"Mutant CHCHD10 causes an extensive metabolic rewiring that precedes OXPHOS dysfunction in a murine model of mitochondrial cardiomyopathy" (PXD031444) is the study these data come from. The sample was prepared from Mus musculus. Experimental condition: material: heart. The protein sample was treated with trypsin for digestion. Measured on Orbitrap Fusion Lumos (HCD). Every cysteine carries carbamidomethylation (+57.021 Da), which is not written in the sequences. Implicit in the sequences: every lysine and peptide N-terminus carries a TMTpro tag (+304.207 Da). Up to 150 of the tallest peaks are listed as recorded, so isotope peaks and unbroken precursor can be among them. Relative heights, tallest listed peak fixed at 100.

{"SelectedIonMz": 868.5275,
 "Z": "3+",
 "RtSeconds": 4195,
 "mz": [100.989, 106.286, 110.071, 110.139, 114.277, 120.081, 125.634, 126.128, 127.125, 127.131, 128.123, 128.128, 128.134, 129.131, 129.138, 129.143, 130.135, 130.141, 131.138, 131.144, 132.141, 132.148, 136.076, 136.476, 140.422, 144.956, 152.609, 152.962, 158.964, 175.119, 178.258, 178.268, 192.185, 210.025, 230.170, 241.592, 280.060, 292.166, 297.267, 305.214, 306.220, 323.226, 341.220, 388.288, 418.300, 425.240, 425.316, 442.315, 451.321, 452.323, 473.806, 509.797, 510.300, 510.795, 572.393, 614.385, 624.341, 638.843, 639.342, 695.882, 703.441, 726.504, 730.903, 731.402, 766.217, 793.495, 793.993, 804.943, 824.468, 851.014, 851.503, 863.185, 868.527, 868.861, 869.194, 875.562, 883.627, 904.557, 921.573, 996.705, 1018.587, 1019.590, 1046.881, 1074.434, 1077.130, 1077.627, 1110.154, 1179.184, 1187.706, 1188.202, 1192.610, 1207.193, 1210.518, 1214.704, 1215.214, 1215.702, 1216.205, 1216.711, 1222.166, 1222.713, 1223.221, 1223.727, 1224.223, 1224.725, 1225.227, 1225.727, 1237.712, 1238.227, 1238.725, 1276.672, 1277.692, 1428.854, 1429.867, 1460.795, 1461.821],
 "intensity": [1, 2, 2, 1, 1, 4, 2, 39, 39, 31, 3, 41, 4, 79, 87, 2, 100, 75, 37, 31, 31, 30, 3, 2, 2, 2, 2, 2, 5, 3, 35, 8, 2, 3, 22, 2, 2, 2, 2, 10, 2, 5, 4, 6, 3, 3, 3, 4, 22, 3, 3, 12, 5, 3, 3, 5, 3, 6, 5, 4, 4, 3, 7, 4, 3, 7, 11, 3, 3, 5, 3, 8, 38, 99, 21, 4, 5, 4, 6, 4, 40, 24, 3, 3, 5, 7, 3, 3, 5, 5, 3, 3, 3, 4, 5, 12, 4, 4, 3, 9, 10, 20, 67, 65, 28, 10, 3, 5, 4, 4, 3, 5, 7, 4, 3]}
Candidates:
* RIESLN(deam)EEIAFLKK, 98%
Calculated mass: 2602.5516 Da; Precursor error: +3.5 ppm; Bonds covered: 8 of 13; Source protein: Desmin (Des, P31001); Organism: Mus musculus; Residues whose order the peaks leave open: R1-E3, S4-L5, I9-A10
Peak annotations:
imm(F) 120.081
reporter ion 126.128
reporter ion 127.125
reporter ion 127.131
reporter ion 128.123
reporter ion 128.128
reporter ion 128.134
reporter ion 129.131
reporter ion 129.138
reporter ion 129.143
reporter ion 130.135
reporter ion 130.141
reporter ion 131.138
reporter ion 131.144
reporter ion 132.141
reporter ion 132.148
tag ion 305.214
tag ion iso1 306.220
y2++ 442.315
y1 451.321
y1 iso1 452.323
b6++ 509.797
b6++ iso1 510.300
y4++ 572.393
b8++ 638.843
b8++ iso1 639.342
b3 703.441
b10++ 730.903
b10++ iso1 731.402
y8++ 793.495
y8++ iso1 793.993
y9++ 851.014
parent+++ 868.527
parent+++ iso1 868.861
parent+++ iso2 869.194
y2 883.627
y3 996.705
b6 1018.587
b6 iso1 1019.590
b13++ 1077.130
b13++ iso1 1077.627
b8 1276.672
b10 1460.795